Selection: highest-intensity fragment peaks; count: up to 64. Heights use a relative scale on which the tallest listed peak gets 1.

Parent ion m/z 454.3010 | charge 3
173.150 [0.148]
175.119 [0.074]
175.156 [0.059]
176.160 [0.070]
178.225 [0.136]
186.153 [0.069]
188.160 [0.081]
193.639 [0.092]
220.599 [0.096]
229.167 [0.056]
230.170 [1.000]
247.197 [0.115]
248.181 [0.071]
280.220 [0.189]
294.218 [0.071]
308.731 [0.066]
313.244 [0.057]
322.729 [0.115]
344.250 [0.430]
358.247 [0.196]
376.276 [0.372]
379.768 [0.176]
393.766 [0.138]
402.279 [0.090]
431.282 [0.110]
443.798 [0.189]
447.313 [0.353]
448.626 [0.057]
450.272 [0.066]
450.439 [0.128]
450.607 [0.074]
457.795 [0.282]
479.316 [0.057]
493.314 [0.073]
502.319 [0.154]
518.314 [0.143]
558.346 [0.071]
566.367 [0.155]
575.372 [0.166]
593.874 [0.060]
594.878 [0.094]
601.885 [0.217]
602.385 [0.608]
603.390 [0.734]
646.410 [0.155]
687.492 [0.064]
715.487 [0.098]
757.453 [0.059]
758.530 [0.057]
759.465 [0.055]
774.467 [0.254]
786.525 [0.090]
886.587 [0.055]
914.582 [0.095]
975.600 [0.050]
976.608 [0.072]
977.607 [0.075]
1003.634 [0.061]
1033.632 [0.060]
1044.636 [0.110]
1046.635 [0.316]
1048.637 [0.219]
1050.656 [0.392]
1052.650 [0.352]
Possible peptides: {"[+229.1629]-K[+229.1629]GAAQAK[+229.1629]": 0.99}
Monoisotopic mass: 1359.8807 Da; Explained intensity: 36%; Bond coverage: 6 of 6; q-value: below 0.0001; Protein match: Nucleolin (Ncl, P09405)
Identified fragments: 230.170 = tag ion, 376.276 = y1+, 447.313 = y2+, 457.795 = b5++, 774.467 = y6+, 358.247 = b3++, 575.372 = y3+, 646.410 = y4+, 393.766 = b4++, 322.729 = b2++, 715.487 = b3+, 914.582 = b5+, 786.525 = b4+, 493.314 = b6++, 558.346 = y3-NH3+, 294.218 = b1++, 687.492 = a3+, 448.626 = parent-NH3+++, 758.530 = a4+, 886.587 = a5+

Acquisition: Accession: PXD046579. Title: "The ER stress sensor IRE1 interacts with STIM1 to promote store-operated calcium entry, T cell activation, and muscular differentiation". Taxonomy: Mus musculus. Recorded for this sample: strain: mouse embryonic fibroblasts; material: cells; medium: 25 mM glucose medium; extract: Fe-NTA phosphopeptide enrichment; mixed genotypes: IRE1 knockout and IRE1 knockout with IRE1-HA re-expression. Digestion of the proteins employed trypsin. Run on Orbitrap Fusion Lumos, fragmented with HCD.